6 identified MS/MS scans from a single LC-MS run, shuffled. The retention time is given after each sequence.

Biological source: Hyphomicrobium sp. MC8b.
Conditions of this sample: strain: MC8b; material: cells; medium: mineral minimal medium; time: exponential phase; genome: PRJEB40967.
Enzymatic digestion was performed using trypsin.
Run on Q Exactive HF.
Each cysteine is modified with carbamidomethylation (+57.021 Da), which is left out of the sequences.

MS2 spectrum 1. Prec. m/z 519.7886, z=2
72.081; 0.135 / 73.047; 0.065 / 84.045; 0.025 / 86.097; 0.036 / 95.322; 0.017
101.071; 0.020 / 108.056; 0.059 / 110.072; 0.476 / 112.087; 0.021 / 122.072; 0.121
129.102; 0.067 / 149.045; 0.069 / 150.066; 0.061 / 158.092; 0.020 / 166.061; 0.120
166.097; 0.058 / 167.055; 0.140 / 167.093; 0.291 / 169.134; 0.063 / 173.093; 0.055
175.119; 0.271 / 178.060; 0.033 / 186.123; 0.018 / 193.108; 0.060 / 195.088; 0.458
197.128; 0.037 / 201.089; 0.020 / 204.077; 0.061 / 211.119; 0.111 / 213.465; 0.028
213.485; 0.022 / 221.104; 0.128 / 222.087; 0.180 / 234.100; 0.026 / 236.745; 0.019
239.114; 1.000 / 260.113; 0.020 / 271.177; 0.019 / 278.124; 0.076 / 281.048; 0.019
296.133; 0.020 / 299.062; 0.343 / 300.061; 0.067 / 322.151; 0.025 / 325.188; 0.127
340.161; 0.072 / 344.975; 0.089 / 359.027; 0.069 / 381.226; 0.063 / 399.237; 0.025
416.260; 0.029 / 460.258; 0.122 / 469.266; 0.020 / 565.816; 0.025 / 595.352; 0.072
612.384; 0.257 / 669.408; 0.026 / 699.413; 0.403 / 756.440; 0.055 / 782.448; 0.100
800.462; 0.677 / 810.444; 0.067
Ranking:
1. THTSPVQIR, 0.99
Peak labels: imm. V = 72.081; imm. Q-NH3 = 84.045; imm. L/I = 86.097; imm. Q = 101.071; imm. H = 110.072; imm. R-NH3 = 112.087; y1-NH3 = 158.092; int. PV-CO = 169.134; y1 = 175.119; int. PV = 197.128; a2 = 211.119; b2-H2O = 221.104; b2 = 239.114; y2-NH3 = 271.177; b3-H2O = 322.151; int. PVQ = 325.188; b3 = 340.161; y3-NH3 = 399.237; y3 = 416.260; y8-H2O 2+ = 460.258; y8 2+ = 469.266; y5-NH3 = 595.352; y5 = 612.384; y6 = 699.413; y7-H2O = 782.448; y7 = 800.462
Recorded at 14.7 min

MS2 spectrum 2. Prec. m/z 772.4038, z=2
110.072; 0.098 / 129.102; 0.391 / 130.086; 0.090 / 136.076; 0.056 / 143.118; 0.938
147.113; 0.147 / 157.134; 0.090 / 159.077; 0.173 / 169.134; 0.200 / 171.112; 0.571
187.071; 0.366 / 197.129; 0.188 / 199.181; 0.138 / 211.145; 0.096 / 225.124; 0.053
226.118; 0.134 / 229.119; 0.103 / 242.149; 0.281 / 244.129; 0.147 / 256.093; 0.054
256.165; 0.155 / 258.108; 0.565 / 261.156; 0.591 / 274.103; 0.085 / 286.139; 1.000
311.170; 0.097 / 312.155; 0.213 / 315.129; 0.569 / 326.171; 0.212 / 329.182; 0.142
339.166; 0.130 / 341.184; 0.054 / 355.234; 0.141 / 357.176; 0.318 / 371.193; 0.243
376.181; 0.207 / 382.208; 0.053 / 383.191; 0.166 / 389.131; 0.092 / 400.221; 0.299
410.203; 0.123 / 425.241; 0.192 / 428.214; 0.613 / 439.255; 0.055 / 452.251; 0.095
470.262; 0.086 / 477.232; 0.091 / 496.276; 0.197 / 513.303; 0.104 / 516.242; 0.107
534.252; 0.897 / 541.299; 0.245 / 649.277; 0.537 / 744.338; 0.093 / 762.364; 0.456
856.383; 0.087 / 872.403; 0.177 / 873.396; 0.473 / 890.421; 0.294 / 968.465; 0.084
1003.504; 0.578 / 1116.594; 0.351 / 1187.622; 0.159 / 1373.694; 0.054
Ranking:
1. GIDAALLQLDGTDNK, 0.99
Peak labels: y1-H2O = 129.102; y1-NH3 = 130.086; a2 = 143.118; y1 = 147.113; int. GT = 159.077; b2 = 171.112; int. DA = 187.071; int. ID = 229.119; int. LQ = 242.149; y2-NH3 = 244.129; int. DGT-H2O = 256.093; int. AAL = 256.165; int. DAA = 258.108; y2 = 261.156; int. DGT = 274.103; b3 = 286.139; a4 = 329.182; b4-H2O = 339.166; int. LLQ = 355.234; b4 = 357.176; int. IDAA = 371.193; y3 = 376.181; int. DGTD = 389.131; a5 = 400.221; b5-H2O = 410.203; b5 = 428.214; int. LQLD = 470.262; y4 = 477.232; a6 = 513.303; y5-H2O = 516.242; y5 = 534.252; b6 = 541.299; y6 = 649.277; y7 = 762.364; y8-H2O = 872.403; y8-NH3 = 873.396; y8 = 890.421; y9 = 1003.504; y10 = 1116.594; y11 = 1187.622; y13 = 1373.694
Recorded at 69.5 min

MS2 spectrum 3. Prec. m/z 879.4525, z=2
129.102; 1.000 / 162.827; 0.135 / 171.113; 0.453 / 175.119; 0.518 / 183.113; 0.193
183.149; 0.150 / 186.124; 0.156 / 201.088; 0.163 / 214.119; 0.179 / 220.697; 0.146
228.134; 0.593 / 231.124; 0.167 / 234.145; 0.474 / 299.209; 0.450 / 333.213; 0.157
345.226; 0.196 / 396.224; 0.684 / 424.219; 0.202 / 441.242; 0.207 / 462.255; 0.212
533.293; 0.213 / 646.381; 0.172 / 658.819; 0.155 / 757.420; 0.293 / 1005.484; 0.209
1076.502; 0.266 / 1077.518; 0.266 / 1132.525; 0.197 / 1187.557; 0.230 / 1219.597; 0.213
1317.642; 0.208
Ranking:
1. LGGVNLQADEDLAEVSK, 0.99
Peak labels: y1-H2O = 129.102; b2 = 171.113; int. VN-CO = 186.124; int. AE = 201.088; int. VN = 214.119; b3 = 228.134; y2 = 234.145; y3 = 333.213; b5-NH3 = 424.219; b5 = 441.242; y4 = 462.255; y5 = 533.293; y6 = 646.381; y10 = 1076.502; y12 = 1317.642
Recorded at 64.2 min

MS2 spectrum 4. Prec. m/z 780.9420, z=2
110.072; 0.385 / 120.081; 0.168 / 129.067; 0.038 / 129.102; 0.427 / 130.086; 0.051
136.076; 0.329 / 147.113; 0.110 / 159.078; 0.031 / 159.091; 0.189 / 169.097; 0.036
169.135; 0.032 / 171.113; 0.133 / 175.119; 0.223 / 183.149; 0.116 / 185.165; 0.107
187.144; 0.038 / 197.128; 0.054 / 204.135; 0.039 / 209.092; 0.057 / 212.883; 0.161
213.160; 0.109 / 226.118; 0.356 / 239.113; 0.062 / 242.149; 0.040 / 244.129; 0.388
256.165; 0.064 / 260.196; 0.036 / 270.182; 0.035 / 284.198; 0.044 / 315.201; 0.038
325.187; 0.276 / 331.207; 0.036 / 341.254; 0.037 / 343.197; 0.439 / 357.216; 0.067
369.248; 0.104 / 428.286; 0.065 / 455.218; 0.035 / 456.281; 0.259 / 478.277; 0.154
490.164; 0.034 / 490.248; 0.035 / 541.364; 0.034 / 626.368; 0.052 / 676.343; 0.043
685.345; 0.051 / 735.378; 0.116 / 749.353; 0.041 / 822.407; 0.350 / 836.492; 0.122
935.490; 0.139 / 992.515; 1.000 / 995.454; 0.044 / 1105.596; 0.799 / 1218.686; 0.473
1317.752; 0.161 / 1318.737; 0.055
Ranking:
1. DKVIIGISGAEFGVR, 0.99
Peak labels: imm. F = 120.081; int. GA = 129.067; int. IG = 171.113; y1 = 175.119; int. VI-CO = 185.165; int. VI = 213.160; b2-H2O = 226.118; b2 = 244.129; int. IIG = 284.198; a3 = 315.201; b3-H2O = 325.187; y3 = 331.207; int. KVI = 341.254; b3 = 343.197; a4 = 428.286; b4 = 456.281; y4 = 478.277; y7 = 735.378; y8 = 822.407; y9 = 935.490; y10 = 992.515; y11 = 1105.596; y12 = 1218.686; y13 = 1317.752
Recorded at 66.4 min

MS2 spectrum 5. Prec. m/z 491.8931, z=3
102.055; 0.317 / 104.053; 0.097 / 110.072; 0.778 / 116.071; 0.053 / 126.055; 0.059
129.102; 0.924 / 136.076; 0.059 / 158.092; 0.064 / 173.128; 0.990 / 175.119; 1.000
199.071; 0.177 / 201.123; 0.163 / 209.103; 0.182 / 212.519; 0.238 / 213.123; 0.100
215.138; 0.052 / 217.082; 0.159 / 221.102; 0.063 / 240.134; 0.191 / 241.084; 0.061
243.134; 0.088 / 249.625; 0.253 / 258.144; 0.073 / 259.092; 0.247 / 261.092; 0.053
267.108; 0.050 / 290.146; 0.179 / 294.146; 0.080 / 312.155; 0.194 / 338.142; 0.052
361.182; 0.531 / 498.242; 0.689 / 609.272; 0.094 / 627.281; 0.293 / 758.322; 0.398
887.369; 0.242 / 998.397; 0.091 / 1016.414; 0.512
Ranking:
1. KESIEEMEHADR, 0.99
Peak labels: imm. E = 102.055; imm. M = 104.053; imm. H = 110.072; y1-NH3 = 158.092; int. SI-CO = 173.128; y1 = 175.119; int. ES-H2O = 199.071; int. SI = 201.123; int. HA = 209.103; int. IE-CO = 215.138; int. ES = 217.082; b2-H2O = 240.134; int. EE-H2O = 241.084; int. IE = 243.134; y4 2+ = 249.625; b2 = 258.144; int. EE = 259.092; int. EM = 261.092; int. EH = 267.108; y2 = 290.146; y3 = 361.182; y4 = 498.242; y5-H2O = 609.272; y5 = 627.281; y6 = 758.322; y7 = 887.369; y8-H2O = 998.397; y8 = 1016.414
Recorded at 17.1 min

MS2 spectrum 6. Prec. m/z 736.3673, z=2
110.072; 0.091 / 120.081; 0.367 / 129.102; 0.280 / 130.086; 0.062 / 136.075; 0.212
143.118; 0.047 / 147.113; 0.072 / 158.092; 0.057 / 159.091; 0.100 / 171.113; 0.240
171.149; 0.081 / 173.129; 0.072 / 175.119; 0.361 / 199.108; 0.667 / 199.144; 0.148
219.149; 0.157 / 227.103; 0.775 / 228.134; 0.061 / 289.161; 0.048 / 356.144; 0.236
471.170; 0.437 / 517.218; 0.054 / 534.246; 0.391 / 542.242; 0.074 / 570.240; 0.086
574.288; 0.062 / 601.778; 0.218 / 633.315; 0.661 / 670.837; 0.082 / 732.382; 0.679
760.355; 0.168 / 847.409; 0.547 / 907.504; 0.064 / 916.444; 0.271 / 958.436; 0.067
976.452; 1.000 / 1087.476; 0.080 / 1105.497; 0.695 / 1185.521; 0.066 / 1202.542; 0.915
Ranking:
1. LGVPEEDVVNMNR, 0.99
Peak labels: a2 = 143.118; y1-NH3 = 158.092; b2 = 171.113; int. VV-CO = 171.149; y1 = 175.119; int. PE-CO = 199.108; int. VV = 199.144; int. PE = 227.103; y2 = 289.161; int. PEE = 356.144; int. PEED = 471.170; y4-NH3 = 517.218; y4 = 534.246; int. PEEDV = 570.240; y10 2+ = 601.778; y5 = 633.315; y6 = 732.382; y7 = 847.409; y8-H2O = 958.436; y8 = 976.452; y9-H2O = 1087.476; y9 = 1105.497; y10-NH3 = 1185.521; y10 = 1202.542
Recorded at 56.1 min